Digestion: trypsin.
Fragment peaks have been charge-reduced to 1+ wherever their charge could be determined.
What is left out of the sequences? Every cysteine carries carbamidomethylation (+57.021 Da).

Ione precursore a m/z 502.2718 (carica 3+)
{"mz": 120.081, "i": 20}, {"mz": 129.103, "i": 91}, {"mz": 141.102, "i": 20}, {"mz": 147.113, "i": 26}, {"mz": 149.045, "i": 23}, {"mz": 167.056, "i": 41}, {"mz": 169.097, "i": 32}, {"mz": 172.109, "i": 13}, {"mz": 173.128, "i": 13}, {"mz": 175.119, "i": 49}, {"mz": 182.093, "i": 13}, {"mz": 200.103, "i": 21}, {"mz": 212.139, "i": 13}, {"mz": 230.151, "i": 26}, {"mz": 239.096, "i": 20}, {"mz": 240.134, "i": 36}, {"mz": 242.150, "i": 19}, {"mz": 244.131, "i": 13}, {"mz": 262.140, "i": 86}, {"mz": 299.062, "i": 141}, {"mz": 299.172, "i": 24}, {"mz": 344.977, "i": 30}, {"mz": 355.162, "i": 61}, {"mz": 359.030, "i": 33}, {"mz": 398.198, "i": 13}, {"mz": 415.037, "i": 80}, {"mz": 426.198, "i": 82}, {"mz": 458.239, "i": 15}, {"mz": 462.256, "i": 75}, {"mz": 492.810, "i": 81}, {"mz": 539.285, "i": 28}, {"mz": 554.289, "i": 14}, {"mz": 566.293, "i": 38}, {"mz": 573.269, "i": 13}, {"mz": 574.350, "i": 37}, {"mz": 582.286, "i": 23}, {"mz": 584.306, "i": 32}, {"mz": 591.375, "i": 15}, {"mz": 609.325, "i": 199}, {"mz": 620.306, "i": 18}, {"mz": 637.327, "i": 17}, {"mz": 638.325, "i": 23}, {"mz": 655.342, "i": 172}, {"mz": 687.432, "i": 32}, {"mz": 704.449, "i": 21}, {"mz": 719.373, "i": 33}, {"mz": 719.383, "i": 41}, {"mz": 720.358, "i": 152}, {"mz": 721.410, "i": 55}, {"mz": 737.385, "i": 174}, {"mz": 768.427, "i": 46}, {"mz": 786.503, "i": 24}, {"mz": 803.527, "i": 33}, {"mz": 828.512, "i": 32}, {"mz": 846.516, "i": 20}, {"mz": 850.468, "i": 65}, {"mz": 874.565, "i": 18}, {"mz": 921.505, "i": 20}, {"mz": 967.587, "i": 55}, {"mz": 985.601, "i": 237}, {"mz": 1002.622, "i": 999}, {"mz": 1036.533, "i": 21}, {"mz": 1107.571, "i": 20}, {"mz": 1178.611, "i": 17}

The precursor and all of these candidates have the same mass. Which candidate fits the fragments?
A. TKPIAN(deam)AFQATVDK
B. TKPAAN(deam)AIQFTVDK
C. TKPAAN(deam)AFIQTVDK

Choice B (TKPAAN(deam)AIQFTVDK). Matching the b and y ions to the spectrum gives 6 for A, 15 for B and 13 for C.

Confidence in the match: 0.99
Peak assignments: 147.113 y1, 262.140 y2, 462.256 y4, 609.325 y5, 737.385 y6, 850.468 y7, 921.505 y8, 1036.533 y9, 1107.571 y10, 554.289 y10²⁺, 1178.611 y11, 230.151 b2, 584.306 b6, 655.342 b7, 768.427 b8, 129.103 y1-H2O, 244.131 y2-H2O, 719.373 y6-H2O, 720.358 y6-NH3, 212.139 b2-H2O, 566.293 b6-H2O, 637.327 b7-H2O, 240.134 int PAA, 355.162 int PAAN(deam), 426.198 int PAAN(deam)A, 539.285 int PAAN(deam)AI, 120.081 Imm-F